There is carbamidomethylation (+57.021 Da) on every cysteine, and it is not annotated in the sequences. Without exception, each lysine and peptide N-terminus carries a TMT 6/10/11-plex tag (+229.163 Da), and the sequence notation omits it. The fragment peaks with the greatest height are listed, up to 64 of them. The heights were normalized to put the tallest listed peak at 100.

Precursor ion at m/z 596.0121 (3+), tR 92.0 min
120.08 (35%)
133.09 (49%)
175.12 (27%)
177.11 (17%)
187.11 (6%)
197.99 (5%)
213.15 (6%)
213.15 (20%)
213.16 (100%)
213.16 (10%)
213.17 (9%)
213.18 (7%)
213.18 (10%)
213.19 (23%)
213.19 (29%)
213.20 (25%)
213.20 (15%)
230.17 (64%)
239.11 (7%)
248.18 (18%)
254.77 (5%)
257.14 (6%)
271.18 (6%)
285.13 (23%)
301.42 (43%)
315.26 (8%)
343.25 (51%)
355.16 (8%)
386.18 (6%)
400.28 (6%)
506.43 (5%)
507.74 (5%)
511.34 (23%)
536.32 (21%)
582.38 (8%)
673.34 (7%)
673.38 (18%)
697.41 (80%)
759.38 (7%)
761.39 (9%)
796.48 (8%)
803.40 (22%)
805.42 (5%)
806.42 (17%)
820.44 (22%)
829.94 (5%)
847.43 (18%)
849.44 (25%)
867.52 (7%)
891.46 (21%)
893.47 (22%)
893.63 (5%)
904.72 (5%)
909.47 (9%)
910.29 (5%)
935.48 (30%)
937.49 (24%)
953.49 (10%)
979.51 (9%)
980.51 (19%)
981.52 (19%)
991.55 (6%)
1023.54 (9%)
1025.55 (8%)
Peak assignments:
175.12 y1
536.32 y4
673.38 y5
820.44 y6
343.25 b1
511.34 b3
582.38 b4
697.41 b5
796.48 b6
867.52 b7
271.18 y2-NH3
315.26 a1
355.16 int PAAD
386.18 int FHT
120.08 imm F
230.17 tag ion
Suggested sequence: LPAADVAVFHTFLR
Estimated probability: 0.99
Also possible: none in contention
Mods: only the fixed ones
Molecular formula: C82[13C]4H133N20[15N]O20
Theoretical neutral mass: 1785.0140 Da
Error: +0.2 ppm
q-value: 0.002
Species: Mus musculus
Residues the ladder does not order: P2-A3, T11-L13

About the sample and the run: The sample under study is from Mus musculus. Recorded for this sample: run type: fraction series; material: hippocampus; time: 12 months of age; extract: RIPA-insoluble fraction (8 M urea, 2% SDS); tmt mix: wild type and N40K transgenic; fraction: 32. Cleavage enzyme: trypsin. Which instrument and fragmentation? Q Exactive HF and HCD.